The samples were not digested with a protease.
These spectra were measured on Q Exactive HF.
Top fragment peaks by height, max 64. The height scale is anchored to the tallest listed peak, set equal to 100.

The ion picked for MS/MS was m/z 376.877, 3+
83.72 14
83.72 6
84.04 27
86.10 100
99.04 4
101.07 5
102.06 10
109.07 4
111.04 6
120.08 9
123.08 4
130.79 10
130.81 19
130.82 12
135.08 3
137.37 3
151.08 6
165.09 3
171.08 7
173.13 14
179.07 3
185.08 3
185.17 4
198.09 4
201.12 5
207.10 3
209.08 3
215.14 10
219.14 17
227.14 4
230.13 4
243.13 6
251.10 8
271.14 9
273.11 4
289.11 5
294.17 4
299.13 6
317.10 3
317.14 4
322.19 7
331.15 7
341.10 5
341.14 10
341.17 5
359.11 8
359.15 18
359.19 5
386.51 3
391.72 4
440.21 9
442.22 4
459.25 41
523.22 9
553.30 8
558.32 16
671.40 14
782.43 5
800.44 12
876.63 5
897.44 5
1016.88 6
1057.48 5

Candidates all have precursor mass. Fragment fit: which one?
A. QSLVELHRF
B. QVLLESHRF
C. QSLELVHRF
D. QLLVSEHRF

Pick C, QSLELVHRF. Series b and y, matched ions: 4 for A, 3 for B, 6 for C and 3 for D.

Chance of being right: 99%
Peak annotations:
- 84.04: imm. E-18
- 86.10: imm. L/I
- 101.07: a1
- 102.06: imm. E
- 120.08: imm. F
- 173.13: int(SL-28)
- 198.09: b2-18
- 201.12: int(SL)
- 215.14: int(LE-28)
- 230.13: y3(2+)
- 243.13: int(LE)
- 271.14: y4-17(2+)
- 294.17: int(HR)
- 322.19: y2
- 391.72: y6-18(2+)
- 440.21: b4-18
- 442.22: y3-17
- 459.25: y3
- 553.30: b5-18
- 558.32: y4
- 671.40: y5
- 782.43: y6-18
- 800.44: y6